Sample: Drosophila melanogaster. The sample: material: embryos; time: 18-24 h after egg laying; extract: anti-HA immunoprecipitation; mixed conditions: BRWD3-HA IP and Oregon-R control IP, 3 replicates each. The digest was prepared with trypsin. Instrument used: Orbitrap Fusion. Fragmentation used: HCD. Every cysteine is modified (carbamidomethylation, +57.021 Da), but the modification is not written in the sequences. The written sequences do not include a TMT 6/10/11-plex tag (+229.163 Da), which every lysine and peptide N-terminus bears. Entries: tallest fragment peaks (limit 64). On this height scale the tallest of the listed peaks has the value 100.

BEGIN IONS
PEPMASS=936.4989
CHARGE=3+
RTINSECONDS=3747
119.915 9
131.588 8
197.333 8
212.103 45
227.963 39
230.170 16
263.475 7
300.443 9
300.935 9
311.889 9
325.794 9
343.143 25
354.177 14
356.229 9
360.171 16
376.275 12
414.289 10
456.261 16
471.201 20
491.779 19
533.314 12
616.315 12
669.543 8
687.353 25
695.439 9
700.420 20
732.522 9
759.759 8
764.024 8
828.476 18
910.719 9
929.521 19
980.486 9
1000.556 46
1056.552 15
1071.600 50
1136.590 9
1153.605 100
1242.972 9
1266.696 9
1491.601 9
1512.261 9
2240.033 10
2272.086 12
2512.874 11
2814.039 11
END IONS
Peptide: AITGQQTAAPNMQIPGAQIAGGAQQR
Confidence: 90%
Competing matches: none found
PTMs: only the fixed ones; Calculated monoisotopic mass: 2806.4711 Da; Precursor mass error: +1.3 ppm; Order not shown by the fragments: A1-I2, T3-Q5, P10-Q13, G16-I19, G21-R26
Identified fragments: 1153.61: y12 | 1071.60: b9 | 1000.56: b8 | 212.10: int PN | 343.14: int PNM | 687.35: y7 | 700.42: b5 | 471.20: int PNMQ | 929.52: b7 | 828.48: b6 | 230.17: cleaved tag | 1056.55: y11 | 354.18: int AAPN | 616.32: y6 | 414.29: b2 | 1136.59: y12-NH3 | 1266.70: y13